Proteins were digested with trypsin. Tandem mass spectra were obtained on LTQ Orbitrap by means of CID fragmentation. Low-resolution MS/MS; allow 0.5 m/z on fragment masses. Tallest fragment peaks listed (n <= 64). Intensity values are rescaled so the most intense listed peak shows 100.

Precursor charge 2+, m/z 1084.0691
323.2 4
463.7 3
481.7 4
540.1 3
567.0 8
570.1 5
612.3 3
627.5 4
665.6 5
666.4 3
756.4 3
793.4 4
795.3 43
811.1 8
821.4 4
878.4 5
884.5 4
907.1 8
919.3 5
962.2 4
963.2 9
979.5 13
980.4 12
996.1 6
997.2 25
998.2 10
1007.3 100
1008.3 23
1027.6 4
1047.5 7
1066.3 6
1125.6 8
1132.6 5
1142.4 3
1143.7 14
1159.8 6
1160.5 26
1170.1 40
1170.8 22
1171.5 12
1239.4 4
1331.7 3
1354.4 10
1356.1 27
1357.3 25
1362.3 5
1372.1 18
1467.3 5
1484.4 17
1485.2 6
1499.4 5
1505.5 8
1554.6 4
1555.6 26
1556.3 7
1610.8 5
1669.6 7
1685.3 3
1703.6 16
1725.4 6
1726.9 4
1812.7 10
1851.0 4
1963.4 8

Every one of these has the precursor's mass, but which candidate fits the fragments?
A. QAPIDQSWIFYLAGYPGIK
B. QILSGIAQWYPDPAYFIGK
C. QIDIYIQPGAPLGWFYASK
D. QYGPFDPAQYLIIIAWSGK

Answer B: QILSGIAQWYPDPAYFIGK. b and y ions matched: 1 for A, 16 for B, 2 for C and 0 for D.

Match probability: 99%
Fragment annotation: 612.3 -> b6; 666.4 -> b7-NH3; 793.4 -> b8-H2O; 795.3 -> y7; 811.1 -> b8; 963.2 -> y17++; 979.5 -> b9-H2O; 997.2 -> b9; 998.2 -> b9 iso1; 1007.3 -> y9; 1008.3 -> y9 iso1; 1142.4 -> b10-H2O; 1160.5 -> b10; 1170.1 -> y10; 1239.4 -> b11-H2O; 1354.4 -> b12-H2O; 1484.4 -> y12; 1485.2 -> y12 iso1; 1555.6 -> y13; 1703.6 -> b15; 1812.7 -> y16